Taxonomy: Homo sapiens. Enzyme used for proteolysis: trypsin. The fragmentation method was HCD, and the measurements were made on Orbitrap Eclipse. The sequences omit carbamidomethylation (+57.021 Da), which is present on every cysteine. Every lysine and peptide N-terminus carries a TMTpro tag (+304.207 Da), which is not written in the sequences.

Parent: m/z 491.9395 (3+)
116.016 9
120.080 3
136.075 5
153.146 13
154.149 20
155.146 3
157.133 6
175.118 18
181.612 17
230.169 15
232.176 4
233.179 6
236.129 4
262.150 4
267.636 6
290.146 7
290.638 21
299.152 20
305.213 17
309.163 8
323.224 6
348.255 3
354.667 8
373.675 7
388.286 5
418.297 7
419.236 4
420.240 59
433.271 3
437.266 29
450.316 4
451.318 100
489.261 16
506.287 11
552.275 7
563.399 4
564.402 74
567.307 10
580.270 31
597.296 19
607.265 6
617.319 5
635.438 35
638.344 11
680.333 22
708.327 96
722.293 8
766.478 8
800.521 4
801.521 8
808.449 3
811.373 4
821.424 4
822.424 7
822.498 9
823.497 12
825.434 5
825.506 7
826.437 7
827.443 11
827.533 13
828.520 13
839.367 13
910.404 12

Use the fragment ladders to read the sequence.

The precursor m/z of 491.9395 at charge 3+ translates to a neutral mass of 1472.797 Da.

Beginning at water plus a proton (19.018), read the y ions from the C-terminus:
y1 451.318: +432.300 = K(+304.21)
y2 564.402: +113.084 = L/I
y3 635.438: +71.036 = A
y4 766.478: +131.040 = M
Between the last y ion and the whole peptide (MH+): 707.33 = a gap of unknown composition

b ladder, starting at 1.007 for a proton, read from the N-terminus:
b1 420.240: +419.233 = D with the terminal +304.21
b2 580.270: +160.030 = C(+57.02)
b3 708.327: +128.057 = Q
b4 839.367: +131.040 = M
b5 910.404: +71.037 = A
From the last b ion up to MH+ less water: 545.39 = a gap, perhaps K(+304.21) + L/I

The matched peptide reads DCQMALK and has a calculated mass of 1472.798 Da. The masses do not tell L from I, so that choice is not read from the ladders.

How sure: firm, 99%
What each peak is: 451.318 [y1], 564.402 [y2], 635.438 [y3], 766.478 [y4], 420.240 [b1], 580.270 [b2], 708.327 [b3], 839.367 [b4], 910.404 [b5], 552.275 [a2], 680.333 [a3], 811.373 [a4], 305.213 [intact tag]